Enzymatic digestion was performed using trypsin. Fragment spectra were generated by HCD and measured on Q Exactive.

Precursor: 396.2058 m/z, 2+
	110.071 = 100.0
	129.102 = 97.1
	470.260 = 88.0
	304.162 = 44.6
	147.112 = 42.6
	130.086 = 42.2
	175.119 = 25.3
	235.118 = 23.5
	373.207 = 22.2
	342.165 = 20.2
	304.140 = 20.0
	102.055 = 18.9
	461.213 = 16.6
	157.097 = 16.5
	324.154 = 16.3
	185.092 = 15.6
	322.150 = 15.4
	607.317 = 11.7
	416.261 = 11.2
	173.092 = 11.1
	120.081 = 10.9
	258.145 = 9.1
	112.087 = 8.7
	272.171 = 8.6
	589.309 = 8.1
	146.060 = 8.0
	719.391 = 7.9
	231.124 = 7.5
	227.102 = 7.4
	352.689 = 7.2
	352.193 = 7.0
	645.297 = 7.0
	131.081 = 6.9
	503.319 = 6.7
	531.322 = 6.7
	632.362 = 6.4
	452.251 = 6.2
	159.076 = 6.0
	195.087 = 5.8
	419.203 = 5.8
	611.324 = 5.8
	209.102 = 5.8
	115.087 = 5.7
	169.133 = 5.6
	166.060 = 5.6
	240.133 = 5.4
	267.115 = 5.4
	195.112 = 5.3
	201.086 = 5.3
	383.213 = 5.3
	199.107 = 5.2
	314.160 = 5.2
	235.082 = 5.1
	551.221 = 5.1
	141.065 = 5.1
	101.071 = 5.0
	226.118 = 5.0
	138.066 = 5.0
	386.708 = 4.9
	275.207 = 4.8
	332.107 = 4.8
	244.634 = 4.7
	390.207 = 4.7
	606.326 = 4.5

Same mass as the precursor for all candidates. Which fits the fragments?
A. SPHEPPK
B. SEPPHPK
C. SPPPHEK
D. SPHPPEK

The answer is SPHPPEK, option D. Matched b and y ions per candidate: 8 for A, 3 for B, 6 for C and 10 for D.

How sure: 99%
Fragment ions: 102.055 is immonium E, 110.071 is immonium H, 129.102 is y1-H2O, 130.086 is y1-NH3, 147.112 is y1, 157.097 is a2, 185.092 is b2, 195.112 is int. PP, 199.107 is int. PE-CO, 227.102 is int. PE, 235.118 is int. PH, 258.145 is y2-H2O, 304.140 is b3-H2O, 304.162 is y5++, 322.150 is b3, 324.154 is int. PPE, 352.689 is y6++, 373.207 is y3, 419.203 is b4, 452.251 is y4-H2O, 461.213 is int. HPPE, 470.260 is y4, 589.309 is y5-H2O, 607.317 is y5, 645.297 is b6